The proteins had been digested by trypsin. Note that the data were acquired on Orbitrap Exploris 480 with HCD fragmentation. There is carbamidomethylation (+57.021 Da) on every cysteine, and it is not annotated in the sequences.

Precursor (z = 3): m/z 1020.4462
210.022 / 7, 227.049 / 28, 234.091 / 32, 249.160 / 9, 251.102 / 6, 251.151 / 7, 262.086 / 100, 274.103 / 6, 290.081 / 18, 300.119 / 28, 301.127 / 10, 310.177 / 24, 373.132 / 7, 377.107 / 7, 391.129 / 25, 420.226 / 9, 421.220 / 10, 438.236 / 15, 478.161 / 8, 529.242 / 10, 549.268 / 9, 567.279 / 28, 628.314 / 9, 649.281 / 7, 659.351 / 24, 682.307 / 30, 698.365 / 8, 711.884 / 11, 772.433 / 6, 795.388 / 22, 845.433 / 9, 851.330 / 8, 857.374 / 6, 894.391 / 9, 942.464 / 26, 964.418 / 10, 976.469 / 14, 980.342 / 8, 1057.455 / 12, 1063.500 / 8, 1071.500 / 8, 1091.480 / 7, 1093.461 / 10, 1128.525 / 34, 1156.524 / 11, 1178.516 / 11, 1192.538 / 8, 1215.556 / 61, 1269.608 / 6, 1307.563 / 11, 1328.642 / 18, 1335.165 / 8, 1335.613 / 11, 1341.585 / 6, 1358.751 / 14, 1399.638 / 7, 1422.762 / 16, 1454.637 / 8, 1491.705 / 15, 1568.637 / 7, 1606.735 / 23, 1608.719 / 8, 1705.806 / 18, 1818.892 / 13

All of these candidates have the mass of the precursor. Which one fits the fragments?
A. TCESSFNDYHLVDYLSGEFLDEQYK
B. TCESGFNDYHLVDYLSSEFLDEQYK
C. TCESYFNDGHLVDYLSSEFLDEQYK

The answer is A.

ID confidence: 99%
What each peak is: {"234.091": "a2", "251.151": "internal HL", "262.086": "b2", "274.103": "internal SGE", "290.081": "internal CE", "310.177": "y2", "391.129": "b3", "420.226": "y3-H2O", "438.236": "y3", "478.161": "b4", "529.242": "internal DYHL", "549.268": "y4-H2O", "567.279": "y4", "682.307": "y5", "795.388": "y6", "942.464": "y7", "1071.500": "y8", "1128.525": "y9", "1215.556": "y10", "1328.642": "y11", "1399.638": "y23++", "1491.705": "y12", "1568.637": "b13", "1606.735": "y13", "1705.806": "y14", "1818.892": "y15"}